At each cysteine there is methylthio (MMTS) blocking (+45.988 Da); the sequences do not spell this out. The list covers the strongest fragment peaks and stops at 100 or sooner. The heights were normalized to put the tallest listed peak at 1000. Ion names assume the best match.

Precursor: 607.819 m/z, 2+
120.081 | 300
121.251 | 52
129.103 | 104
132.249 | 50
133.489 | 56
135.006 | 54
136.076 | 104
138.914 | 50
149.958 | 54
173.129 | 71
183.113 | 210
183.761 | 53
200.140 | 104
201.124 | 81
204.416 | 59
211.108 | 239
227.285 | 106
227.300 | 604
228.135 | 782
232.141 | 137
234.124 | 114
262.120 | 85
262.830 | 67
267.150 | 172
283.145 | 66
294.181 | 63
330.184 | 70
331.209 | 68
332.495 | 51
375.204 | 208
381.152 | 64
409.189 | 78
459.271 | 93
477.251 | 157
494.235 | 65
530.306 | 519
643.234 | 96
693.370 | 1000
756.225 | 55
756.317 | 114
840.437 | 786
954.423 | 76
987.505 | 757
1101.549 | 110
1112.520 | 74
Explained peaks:
  232.141 y2
  331.209 y3
  459.271 y4
  530.306 y5
  693.370 y6
  840.437 y7
  987.505 y8
  1101.549 y9
  228.135 b2
  375.204 b3
  211.108 b2-NH3
  200.140 a2
  234.124 int. NF-CO
  262.120 int. NF
  409.189 int. NFF
  120.081 imm F
  136.076 imm Y
Top hit: LNFFYAQVGR (prob. 99%)
Calculated monoisotopic mass: 1213.6244 Da | Explained intensity: 66% | Bond coverage: 8 of 9 | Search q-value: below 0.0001 | Organism: Arabidopsis thaliana | Measured neutral mass: 1213.623 Da

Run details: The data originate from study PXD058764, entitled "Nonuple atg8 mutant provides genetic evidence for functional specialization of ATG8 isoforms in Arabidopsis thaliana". The sample comes from Arabidopsis thaliana. Sample details: strain: Col-0; material: seedlings, 7-day-old; extract: streptavidin pull-down of biotinylated proteins, on-bead trypsin digest. The enzyme used for digestion was trypsin. Instrument: Orbitrap Exploris 480, HCD.